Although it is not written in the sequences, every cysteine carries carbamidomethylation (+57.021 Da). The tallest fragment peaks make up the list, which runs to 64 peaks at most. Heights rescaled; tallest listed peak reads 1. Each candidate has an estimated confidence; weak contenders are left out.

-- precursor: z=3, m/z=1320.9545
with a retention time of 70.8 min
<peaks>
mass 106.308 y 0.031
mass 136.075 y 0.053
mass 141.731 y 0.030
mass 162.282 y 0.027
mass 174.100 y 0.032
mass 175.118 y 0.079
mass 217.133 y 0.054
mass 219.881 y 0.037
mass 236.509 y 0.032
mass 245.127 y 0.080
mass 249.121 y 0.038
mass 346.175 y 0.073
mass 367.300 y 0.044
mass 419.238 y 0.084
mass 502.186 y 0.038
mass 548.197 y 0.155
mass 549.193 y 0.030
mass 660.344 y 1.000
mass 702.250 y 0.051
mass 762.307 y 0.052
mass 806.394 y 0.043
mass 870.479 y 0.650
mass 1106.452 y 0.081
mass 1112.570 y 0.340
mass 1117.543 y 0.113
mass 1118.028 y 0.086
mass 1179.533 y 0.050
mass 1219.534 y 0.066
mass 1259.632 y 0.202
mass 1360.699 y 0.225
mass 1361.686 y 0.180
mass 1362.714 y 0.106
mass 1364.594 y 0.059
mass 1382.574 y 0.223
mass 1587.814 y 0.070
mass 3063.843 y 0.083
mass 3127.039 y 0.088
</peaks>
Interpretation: DNKDGSCTVEYIPFTPGDYDVNITFGGQPIPGSPFR
Certainty: fairly high, 90%
Mass error: +2.6 ppm | Intensity explained: 75% | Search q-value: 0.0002 | Species: Mus musculus | Stretches of unproven order: D1-E10, Y11-I12, P13-T15, P16-V21, N22-I23, G26-Q28, P29-I30, P31-S33, P34-F35
Labelled peaks:
mz,ion
175.12,y_1
419.24,y_3
660.34,y_6
870.48,y_8
1112.57,y_11
1259.63,y_12
1360.70,y_13
1587.81,y_15
1117.54,y_21^2+
1106.45,b_10
1382.57,b_12
245.13,y_4-NH3^2+
1364.59,b_12-H2O
249.12,int. FT
346.18,int. PFT
548.20,int. PGDYD
136.08,imm Y

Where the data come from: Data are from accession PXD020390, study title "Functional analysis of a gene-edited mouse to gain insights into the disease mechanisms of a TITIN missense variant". organism=Mus musculus. Conditions of this sample: material: heart. Proteins were proteolysed with trypsin. MS/MS acquired on Q Exactive.